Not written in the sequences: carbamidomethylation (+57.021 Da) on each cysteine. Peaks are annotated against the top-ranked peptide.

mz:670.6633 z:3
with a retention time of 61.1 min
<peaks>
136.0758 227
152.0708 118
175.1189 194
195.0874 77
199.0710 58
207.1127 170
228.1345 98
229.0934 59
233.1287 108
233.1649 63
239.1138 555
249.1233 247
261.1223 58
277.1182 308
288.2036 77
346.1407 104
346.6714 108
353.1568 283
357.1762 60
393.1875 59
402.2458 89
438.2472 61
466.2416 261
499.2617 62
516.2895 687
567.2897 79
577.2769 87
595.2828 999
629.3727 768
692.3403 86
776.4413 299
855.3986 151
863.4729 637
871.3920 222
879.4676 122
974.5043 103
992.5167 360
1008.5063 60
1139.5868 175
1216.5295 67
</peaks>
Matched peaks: none
Putative IDs: not identified
Observed mass: 2008.968 Da

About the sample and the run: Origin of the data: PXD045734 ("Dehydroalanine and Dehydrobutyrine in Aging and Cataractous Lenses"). In terms of species, the sample is from Homo sapiens. Recorded for this sample: material: lens fiber cells; extract: urea-insoluble fraction; lens region: cortex. The digestion used trypsin. Instrument: Q Exactive; fragmentation: HCD.